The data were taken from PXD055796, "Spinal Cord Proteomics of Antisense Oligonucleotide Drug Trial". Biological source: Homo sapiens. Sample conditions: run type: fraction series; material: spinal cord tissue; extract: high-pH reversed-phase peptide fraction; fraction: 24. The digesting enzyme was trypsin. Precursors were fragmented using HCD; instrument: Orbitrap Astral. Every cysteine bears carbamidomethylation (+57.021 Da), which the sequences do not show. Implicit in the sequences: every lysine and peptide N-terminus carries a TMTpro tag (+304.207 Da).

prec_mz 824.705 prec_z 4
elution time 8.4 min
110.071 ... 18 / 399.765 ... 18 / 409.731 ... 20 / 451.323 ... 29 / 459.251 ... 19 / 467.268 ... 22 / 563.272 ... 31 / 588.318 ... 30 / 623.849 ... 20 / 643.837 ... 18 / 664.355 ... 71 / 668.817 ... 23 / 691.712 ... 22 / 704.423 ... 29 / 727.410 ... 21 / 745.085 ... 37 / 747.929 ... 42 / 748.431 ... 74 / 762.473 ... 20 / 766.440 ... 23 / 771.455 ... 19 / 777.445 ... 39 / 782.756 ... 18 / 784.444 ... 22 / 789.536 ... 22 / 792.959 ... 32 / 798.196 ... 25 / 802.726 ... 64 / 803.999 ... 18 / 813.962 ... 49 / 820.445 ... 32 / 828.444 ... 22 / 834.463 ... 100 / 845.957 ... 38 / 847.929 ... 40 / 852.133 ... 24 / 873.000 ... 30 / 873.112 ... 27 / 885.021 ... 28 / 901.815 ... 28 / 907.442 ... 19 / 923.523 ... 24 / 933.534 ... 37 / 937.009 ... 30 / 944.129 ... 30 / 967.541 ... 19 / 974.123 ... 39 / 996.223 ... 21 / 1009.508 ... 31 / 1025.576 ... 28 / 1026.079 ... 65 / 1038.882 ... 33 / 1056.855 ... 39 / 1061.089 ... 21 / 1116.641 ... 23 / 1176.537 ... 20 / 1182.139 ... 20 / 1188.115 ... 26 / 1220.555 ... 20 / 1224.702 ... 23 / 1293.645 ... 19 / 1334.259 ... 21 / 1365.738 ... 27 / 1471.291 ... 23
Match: GSTNLGVNQAGFTLHSAIYAARPDVK
How sure: 90%
Elemental formula: C134[13C]14H237N37[15N]4O43
Cleavages seen: 12 of 25
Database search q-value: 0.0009
Protein: Alpha-adducin (ADD1, P35611)
Residues: 210-235
Species: Homo sapiens
Order not shown by the fragments: G1-N4, N8-Q9, G11-F12, L14-H15, A17-R22, P23-V25
Labelled peaks: 110.071: H immonium, 451.323: y1, 664.355: b4, 704.423: y10++, 747.929: y11++, 748.431: y11++ isotope, 762.473: y4, 777.445: b5, 820.445: p-NH3++++, 834.463: b6, 873.000: y13++, 923.523: y14++, 933.534: b7, 1025.576: y16++, 1026.079: y16++ isotope, 1061.089: y17++, 1182.139: y19++